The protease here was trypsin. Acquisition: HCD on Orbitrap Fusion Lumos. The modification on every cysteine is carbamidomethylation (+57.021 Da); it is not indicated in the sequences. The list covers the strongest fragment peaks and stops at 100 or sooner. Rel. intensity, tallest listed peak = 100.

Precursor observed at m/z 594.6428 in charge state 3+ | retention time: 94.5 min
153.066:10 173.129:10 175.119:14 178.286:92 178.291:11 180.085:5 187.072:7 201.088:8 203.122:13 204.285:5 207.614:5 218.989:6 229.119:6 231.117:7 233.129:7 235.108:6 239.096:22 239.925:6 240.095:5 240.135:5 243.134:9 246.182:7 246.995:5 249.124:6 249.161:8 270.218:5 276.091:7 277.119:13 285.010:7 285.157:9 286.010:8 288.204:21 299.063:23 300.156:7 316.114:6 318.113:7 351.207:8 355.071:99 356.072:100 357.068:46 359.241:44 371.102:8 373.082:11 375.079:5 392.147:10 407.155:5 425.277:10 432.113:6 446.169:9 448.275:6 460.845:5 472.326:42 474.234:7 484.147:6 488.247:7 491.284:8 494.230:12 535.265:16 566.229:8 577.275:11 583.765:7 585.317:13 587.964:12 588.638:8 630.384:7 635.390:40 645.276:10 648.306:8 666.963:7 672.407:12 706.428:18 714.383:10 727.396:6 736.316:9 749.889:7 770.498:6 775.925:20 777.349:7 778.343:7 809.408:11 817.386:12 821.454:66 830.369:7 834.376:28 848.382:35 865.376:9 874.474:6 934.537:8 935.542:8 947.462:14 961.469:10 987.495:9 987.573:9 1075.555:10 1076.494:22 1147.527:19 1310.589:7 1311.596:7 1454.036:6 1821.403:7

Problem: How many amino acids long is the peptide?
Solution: 17 residues.

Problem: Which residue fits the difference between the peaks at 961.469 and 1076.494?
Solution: The difference is 115.025, which corresponds to aspartate (D), residue mass 115.027.

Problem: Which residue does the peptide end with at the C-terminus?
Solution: Arginine, i.e. R.

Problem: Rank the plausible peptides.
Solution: {"AGGVFTDEAIDAYIALR": 0.99}

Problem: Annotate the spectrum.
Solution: y1 = 175.119, b4 = 285.157, y2 = 288.204, int(AID) = 300.156, int(DEA) = 316.114, y3 = 359.241, y4 = 472.326, precursor-H2O+++ = 588.638, y5 = 635.390, b7 = 648.306, y6 = 706.428, b8 = 777.349, y7 = 821.454, b9-H2O = 830.369, b9 = 848.382, y8 = 934.537, y8 M+1 = 935.542, b10 = 961.469, y9-H2O = 987.573, b11 = 1076.494, b12 = 1147.527, b13 = 1310.589, b13 M+1 = 1311.596

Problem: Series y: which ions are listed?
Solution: y1, y2, y3, y4, y5, y6, y7 and y8.

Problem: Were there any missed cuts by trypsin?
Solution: Zero.